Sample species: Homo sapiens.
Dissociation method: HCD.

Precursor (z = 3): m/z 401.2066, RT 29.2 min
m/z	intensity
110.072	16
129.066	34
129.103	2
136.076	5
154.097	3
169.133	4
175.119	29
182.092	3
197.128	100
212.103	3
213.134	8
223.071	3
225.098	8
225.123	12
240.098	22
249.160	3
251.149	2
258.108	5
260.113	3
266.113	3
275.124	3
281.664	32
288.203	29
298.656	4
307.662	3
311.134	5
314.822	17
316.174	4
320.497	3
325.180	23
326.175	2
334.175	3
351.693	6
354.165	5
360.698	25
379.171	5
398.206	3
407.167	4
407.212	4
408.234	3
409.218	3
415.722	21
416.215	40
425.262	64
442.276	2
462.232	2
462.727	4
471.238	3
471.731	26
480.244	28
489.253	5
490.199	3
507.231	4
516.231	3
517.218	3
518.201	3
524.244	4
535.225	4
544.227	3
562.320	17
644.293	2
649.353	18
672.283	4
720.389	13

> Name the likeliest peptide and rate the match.
[Gln->pyro-Glu]-QIEQASHHLR [0.99]

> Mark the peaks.
H immonium (110.072), y1 (175.119), a2 (197.128), y3^2 (213.134), int SH (225.098), b2 (225.123), int EQ-18 (240.098), int HL (251.149), int EQ (258.108), int HH (275.124), y4^2 (281.664), y2 (288.203), y5-18^2 (316.174), y5^2 (325.180), y6-18^2 (351.693), b3 (354.165), y6^2 (360.698), y3-17 (408.234), y7-18^2 (415.722), y7-17^2 (416.215), y3 (425.262), y8-18^2 (480.244), y8^2 (489.253), y4 (562.320), y5 (649.353), y6 (720.389)

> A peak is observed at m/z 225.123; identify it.
The peak at m/z 225.123 belongs to b2, i.e. the first 2 residues (QI), charge 1+.

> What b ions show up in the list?
b2 and b3.